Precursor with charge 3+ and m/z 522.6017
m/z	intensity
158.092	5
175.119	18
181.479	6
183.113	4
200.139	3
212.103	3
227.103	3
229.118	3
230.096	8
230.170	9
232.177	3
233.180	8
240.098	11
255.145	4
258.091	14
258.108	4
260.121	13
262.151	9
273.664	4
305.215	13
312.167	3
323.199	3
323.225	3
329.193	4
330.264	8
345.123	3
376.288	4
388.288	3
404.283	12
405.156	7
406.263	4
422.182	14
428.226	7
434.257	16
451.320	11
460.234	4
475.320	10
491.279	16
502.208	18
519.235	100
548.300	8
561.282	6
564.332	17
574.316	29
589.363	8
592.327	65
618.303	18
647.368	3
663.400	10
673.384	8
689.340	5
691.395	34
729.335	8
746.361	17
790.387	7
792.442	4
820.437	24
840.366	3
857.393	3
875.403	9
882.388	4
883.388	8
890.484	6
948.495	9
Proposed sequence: (tmtpro)-EGTVEQVPC(cam)SR (very strong, 99%)
Molecular formula: C58[13C]7H109N17[15N]2O23S
Calculated mass: 1564.7840 Da
Mass error: -0.5 ppm
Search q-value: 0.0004
Protein match: Rab proteins geranylgeranyltransferase component A 1 (Chm, Q9QXG2)
Position in protein: 280-290
Organism: Mus musculus
Interpreted peaks:
y1-17	158.092
y1	175.119
VE internal	229.118
PC(cam)-28 internal	230.096
EQ-18 internal	240.098
PC(cam) internal	258.091
EQ internal	258.108
y4^2	260.121
y2	262.151
intact tag	305.215
PC(cam)S internal	345.123
y3-17	405.156
a1	406.263
y3	422.182
b1	434.257
b2	491.279
y4-17	502.208
y4	519.235
a3	564.332
b3-18	574.316
b3	592.327
y5	618.303
a4	663.400
b4-18	673.384
b4	691.395
y6-17	729.335
y6	746.361
a5	792.442
b5	820.437
y7-18	857.393
y7	875.403
b6	948.495

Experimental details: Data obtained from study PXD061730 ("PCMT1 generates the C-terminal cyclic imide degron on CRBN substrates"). The study's record names Homo sapiens and Mus musculus. Recorded for this sample: run type: fraction series; material: hippocampus; tmt channels: wild type and Crbn knockout mice (4 each); fraction: 7. The protease used was trypsin. Fragmentation was carried out by HCD, with Orbitrap Eclipse as the instrument.